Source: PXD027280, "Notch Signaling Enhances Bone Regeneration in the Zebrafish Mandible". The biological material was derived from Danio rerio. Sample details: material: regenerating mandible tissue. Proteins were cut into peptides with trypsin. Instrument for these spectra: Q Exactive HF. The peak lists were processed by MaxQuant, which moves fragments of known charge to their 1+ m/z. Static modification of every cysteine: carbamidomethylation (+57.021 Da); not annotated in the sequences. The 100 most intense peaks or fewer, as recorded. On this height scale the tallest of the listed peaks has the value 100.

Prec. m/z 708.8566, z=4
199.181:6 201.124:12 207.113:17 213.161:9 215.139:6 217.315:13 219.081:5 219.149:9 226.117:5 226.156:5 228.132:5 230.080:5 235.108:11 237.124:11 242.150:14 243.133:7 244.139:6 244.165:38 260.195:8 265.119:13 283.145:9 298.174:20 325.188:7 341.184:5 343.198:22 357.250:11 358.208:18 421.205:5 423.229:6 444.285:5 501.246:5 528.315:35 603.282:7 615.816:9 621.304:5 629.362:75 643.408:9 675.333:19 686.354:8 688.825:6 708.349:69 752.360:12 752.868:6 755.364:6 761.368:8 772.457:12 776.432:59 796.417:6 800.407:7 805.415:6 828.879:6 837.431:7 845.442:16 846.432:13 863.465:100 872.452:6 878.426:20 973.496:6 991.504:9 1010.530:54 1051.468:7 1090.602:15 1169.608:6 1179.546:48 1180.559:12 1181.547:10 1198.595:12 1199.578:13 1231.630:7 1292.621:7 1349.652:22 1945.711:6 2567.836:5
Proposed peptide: ALGTPGTWEHITEQIGMFSFTGLNPK
P(correct): 0.99
Modifications: none
Chemical formula: C129H194N32O38S
Mass error: +0.7 ppm
Explained intensity: 52%
Backbone bonds with an ion: 13 of 25
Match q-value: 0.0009
Protein: Aspartate aminotransferase (got1, Q7ZUW8)
Protein positions: 341-366
Precursor neutral mass: 2831.397 Da
Interpreted peaks:
int. FS-CO: 207.113
int. IT: 215.139
y2-H2O: 226.156
int. LN: 228.132
int. FS: 235.108
b3: 242.150
y2: 244.165
b4-H2O: 325.188
y3-NH3: 341.184
b4: 343.198
y3: 358.208
y8-H2O++: 423.229
y5: 528.315
y6: 629.362
b14-H2O++: 752.360
b14-H2O++ iso1: 752.868
b14++: 761.368
y7: 776.432
b16-H2O++: 837.431
y8-H2O: 845.442
b16++: 846.432
y8: 863.465
y9: 1010.530
b22++: 1181.547
y11: 1198.595